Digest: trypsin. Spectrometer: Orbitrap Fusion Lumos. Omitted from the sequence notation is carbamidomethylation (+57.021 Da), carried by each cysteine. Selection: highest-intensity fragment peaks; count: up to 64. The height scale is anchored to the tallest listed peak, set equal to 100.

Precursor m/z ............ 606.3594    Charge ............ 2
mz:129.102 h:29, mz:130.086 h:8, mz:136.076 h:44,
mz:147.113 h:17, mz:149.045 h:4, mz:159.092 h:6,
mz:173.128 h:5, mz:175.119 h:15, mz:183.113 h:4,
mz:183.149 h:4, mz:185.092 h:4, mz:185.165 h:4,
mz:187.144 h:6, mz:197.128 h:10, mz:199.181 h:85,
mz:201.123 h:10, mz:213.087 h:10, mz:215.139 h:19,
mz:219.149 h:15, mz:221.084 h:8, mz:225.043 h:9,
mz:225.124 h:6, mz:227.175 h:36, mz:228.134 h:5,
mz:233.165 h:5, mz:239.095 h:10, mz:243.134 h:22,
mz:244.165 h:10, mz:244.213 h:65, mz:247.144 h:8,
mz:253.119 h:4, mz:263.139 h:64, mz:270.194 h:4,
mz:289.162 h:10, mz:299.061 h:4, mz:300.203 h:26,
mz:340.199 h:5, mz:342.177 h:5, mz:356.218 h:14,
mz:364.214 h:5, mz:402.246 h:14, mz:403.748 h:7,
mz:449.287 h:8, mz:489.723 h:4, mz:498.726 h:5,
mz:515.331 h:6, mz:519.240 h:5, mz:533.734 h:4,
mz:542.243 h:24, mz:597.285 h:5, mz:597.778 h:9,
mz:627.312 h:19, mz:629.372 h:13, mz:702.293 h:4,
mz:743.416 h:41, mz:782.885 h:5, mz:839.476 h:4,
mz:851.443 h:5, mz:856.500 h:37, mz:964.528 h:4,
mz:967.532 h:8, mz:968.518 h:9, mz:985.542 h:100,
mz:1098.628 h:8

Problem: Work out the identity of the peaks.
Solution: 175.119 (y1 +R) | 289.162 (y2 +N) | 402.246 (y3 +L) | 515.331 (y4 +I) | 629.372 (y5 +N) | 743.416 (y6 +N) | 856.500 (y7 +I) | 985.542 (y8 +E) | 1098.628 (y9 +I) | 227.175 (b2 +LI) | 356.218 (b3 +E) | 839.476 (y7-NH3) | 967.532 (y8-H2O) | 968.518 (y8-NH3) | 199.181 (a2) | 215.139 (int. IE-CO) | 225.124 (int. IE-H2O) | 228.134 (int. IN) | 243.134 (int. IE) | 342.177 (int. INN)

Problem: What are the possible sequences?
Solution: LIEINNILNR, 99%

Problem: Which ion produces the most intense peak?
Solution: Assignment for m/z 985.542: y8, i.e. the last 8 residues (EINNILNR), charge 1+.

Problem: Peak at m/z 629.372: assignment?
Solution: The peak at m/z 629.372 comes from y5, that is, the last 5 residues (NILNR), charge 1+.